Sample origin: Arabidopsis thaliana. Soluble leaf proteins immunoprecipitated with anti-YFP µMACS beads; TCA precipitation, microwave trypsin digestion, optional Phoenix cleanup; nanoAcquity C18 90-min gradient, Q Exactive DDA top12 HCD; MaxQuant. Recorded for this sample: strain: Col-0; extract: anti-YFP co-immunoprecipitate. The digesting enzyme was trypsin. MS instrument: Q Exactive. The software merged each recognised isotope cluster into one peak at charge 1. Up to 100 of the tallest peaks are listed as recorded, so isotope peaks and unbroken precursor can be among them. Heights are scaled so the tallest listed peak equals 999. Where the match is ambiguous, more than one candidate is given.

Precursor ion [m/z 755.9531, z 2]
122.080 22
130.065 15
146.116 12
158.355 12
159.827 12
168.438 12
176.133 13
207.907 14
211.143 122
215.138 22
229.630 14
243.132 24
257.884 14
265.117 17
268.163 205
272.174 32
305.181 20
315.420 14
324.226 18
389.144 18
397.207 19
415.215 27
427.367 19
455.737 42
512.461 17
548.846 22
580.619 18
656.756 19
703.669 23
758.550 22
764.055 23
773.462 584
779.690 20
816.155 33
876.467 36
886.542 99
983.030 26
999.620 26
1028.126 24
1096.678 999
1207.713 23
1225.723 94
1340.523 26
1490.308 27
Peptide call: ATIEPIIPIIFQR
Chance of being right: 0.90
PTMs: none | Matched intensity: 79% | Bond coverage: 5 of 12 | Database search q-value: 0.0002 | Order taken from the database: A1-I3, P8-R13
Ion assignments:
  1096.678 y(9)
  773.462 y(6)
  268.163 b(3)-H2O
  211.143 int(PI)
  886.542 y(7)
  1225.723 y(10)
  415.215 b(4)
  999.620 y(8)
  243.132 int(IE)
  1207.713 y(10)-H2O
  215.138 int(TI)
  548.846 y(9)(2+)
  397.207 b(4)-H2O
  324.226 int(PII)